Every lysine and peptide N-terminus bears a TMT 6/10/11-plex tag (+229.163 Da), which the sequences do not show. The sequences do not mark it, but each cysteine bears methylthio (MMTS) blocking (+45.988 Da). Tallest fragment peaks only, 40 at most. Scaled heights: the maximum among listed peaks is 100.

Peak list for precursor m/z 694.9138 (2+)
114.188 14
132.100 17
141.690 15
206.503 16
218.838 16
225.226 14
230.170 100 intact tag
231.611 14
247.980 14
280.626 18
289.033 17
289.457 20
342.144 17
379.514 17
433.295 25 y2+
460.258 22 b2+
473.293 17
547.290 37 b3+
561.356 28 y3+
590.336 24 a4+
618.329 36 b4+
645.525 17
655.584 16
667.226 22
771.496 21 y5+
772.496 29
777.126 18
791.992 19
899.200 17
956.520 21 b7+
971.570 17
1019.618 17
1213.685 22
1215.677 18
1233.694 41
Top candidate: TESAPIQGK
Conf.: very strong, 99%
Elemental formula: C55[13C]8H107N13[15N]2O19 | Calculated mass: 1387.8077 Da | Matched intensity: 39% | Backbone bonds with an ion: 5 of 8 | Source protein: Ribosome-binding protein 1 (RRBP1, G1TQS9) | Position in protein: 554-562 | Precursor neutral mass: 1387.813 Da | Order not shown by the fragments: T1-E2, P5-I6, G8-K9

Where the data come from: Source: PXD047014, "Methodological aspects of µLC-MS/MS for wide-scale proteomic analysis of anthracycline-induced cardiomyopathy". This sample is of Oryctolagus cuniculus origin. Experimental condition: strain: New Zealand White; material: left ventricular myocardium; tmt channels: daunorubicin-treated and saline control, 3 animals each. Cleaved with trypsin. Acquisition: HCD on Q Exactive.